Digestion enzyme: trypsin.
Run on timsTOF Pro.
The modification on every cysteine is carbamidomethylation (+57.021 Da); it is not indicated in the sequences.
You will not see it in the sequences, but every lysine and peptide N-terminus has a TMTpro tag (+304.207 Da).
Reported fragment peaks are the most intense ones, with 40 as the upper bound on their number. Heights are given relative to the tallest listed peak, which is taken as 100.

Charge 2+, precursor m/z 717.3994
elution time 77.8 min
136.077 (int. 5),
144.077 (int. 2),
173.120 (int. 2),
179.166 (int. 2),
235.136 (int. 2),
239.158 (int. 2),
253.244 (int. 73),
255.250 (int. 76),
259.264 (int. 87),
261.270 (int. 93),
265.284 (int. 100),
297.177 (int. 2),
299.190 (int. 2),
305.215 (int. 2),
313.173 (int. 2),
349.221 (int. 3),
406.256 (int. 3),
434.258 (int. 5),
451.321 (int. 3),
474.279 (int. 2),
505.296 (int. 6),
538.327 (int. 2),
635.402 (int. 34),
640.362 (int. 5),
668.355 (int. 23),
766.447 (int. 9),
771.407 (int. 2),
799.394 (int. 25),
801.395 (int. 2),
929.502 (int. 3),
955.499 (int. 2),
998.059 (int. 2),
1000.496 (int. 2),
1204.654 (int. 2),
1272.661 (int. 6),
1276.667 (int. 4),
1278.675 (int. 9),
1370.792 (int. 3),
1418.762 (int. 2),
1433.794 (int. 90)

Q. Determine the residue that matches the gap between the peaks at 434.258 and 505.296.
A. The residue matching the gap of 71.038 is alanine (A), residue mass 71.037.

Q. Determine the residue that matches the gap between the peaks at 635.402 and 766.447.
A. The gap comes to 131.045. The residue that fits is methionine (M), residue mass 131.040.

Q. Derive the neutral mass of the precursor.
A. 1432.784 Da, where the mass equals 2 times (m/z − 1.00728).

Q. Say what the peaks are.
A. 136.077 is imm Y, 305.215 is whole tag, 406.256 is a_1, 434.258 is b_1, 451.321 is y_1, 505.296 is b_2, 635.402 is y_3, 640.362 is a_3, 668.355 is b_3, 766.447 is y_4, 771.407 is a_4, 799.394 is b_4, 929.502 is y_5, 1433.794 is precursor

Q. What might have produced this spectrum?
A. EAYMPSK
Certainty: 0.98

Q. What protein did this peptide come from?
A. Coronin (Coro1b, G3I3Z5), residues 394 to 400.

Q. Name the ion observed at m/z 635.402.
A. The peak at m/z 635.402 belongs to y_3, i.e. the last 3 residues (PSK), charge 1+.

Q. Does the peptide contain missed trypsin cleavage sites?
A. None.